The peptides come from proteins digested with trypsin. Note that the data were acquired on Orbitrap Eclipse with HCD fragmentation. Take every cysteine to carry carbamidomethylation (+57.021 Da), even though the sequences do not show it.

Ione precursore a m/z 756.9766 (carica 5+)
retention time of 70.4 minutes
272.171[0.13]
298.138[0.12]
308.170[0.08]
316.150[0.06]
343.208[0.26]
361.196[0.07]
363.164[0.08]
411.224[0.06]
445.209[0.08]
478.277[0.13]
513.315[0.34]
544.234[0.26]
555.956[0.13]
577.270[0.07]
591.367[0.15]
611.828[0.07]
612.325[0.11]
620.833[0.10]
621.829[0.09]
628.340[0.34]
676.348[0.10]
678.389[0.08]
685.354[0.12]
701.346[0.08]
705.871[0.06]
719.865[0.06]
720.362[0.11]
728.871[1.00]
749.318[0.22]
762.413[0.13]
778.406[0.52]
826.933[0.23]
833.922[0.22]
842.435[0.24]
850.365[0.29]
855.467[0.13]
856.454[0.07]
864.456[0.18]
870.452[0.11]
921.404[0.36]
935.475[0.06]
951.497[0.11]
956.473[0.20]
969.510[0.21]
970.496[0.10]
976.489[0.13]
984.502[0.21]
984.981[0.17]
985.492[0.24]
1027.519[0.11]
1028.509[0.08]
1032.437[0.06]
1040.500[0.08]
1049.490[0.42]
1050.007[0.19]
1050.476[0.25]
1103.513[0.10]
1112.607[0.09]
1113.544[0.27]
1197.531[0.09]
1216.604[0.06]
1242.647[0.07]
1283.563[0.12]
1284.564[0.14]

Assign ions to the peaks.
272.17 y2, 343.21 y3, 513.32 y5, 628.34 y6, 855.47 y8, 984.50 y9, 1112.61 y10, 620.83 y11 2+, 685.35 y12 2+, 728.87 y13 2+, 778.41 y14 2+, 842.44 y15 2+, 935.48 y17 2+, 308.17 b3, 478.28 b5, 591.37 b6, 678.39 b7, 864.46 b9, 1027.52 b10, 1242.65 b12, 621.83 b12 2+, 705.87 b14 2+, 762.41 b15 2+, 826.93 b16 2+, 870.45 b17 2+, 956.47 b19 2+, 984.98 b20 2+, 1113.54 b22 2+, 611.83 y11-H2O 2+, 612.33 y11-NH3 2+, 676.35 y12-H2O 2+, 719.87 y13-H2O 2+, 720.36 y13-NH3 2+, 833.92 y15-NH3 2+, 1040.50 b21-H2O 2+, 411.22 int PALE

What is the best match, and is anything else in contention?
LGHGLLSGEYSKPALESGDGEQVSEQKEVQDGIAPR (confident, 99%)
Likely also present: EVSFQATGDSEWR, 2+, precursor 756.34. Ions: 316.15 b3, 361.20 y2, 577.27 y4, 749.32 y6, 850.37 y7, 921.40 y8, 1283.56 y11